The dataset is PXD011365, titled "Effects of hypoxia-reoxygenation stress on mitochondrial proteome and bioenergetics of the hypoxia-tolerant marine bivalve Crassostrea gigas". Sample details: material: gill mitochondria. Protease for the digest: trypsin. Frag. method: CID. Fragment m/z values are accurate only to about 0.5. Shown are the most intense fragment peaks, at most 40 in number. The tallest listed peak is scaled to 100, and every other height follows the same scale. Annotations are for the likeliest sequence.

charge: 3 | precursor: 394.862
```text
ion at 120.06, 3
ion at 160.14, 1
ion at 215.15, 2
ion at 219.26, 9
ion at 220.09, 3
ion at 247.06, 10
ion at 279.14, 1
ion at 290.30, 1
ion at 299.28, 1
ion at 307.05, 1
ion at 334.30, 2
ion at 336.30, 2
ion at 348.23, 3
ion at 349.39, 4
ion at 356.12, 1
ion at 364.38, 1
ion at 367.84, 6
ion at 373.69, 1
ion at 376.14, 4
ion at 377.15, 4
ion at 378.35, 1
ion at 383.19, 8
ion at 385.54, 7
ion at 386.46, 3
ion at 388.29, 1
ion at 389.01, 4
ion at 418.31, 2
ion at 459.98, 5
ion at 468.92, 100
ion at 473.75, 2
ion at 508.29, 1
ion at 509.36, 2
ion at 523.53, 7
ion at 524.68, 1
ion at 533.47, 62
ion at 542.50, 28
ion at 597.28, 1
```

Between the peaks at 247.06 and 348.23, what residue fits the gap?
Subtraction gives 101.17, which matches the residue mass of threonine (T) (101.05).

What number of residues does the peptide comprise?
It contains 9 residues.

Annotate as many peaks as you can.
468.92,y7²⁺
533.47,y8-H2O²⁺
542.50,y8²⁺
247.06,b2
219.26,a2
367.84,y5²⁺
389.01,parent-H2O³⁺
120.06,imm. F
348.23,b3

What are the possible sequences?
VFTTHQM(ox)FR - good, 95%

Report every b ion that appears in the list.
b2 and b3.

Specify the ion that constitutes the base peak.
Peak at m/z 468.92, assigned y7²⁺: the last 7 residues (TTHQMFR), charge 2+.